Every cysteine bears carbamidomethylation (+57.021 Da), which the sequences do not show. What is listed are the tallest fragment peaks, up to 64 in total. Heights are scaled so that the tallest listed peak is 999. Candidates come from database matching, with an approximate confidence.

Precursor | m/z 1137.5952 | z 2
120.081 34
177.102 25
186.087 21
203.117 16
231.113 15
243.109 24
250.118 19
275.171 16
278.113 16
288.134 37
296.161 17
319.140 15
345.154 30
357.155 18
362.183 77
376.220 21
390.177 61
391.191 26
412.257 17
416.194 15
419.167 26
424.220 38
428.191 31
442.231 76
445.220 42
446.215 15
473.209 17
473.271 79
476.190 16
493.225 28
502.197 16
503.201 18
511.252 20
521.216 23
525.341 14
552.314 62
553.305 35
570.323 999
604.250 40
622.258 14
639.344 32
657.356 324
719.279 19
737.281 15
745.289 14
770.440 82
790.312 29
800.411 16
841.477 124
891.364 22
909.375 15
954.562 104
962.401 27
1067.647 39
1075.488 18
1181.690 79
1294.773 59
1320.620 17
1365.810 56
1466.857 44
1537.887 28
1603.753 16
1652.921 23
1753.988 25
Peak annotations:
570.32 y5
657.36 y6
841.48 y8
954.56 y9
770.44 y7
473.27 y4
1181.69 y11
362.18 a5
552.31 y5-H2O
390.18 b5
1294.77 y12
1365.81 y13
1466.86 y14
604.25 b7-H2O
1067.65 y10
424.22 int PPTQ
120.08 Imm-F
639.34 y6-H2O
790.31 b9-H2O
493.23 a6
1537.89 y15
962.40 b11-H2O
177.10 a2
1652.92 y16
521.22 b6
891.36 b10-H2O
376.22 y3
186.09 int GGA
719.28 b8-H2O
1075.49 b12-H2O
412.26 int ALNI
296.16 int PPT
1320.62 b14
275.17 y2
319.14 b4
909.38 b10
Proposed peptide: GFGGAMTDATALNILALSPPTQK - very high, 99%
Modifications: none
Molecular formula: C100H164N26O32S
Monoisotopic mass: 2273.1726 Da
Precursor error: +1.4 ppm
Bonds covered: 18 of 22
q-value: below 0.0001
Source protein: Lysosomal acid glucosylceramidase (Gba1, P17439)
Residues: 99-121
Protein's organism: Mus musculus
Observed mass: 2273.176 Da
Residues the ladder does not order: G1-G4, Q22-K23

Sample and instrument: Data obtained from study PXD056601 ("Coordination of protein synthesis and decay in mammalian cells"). Sample from Mus musculus. Proteolysis was carried out with trypsin. Recorded with HCD fragmentation (instrument: Orbitrap Exploris 480).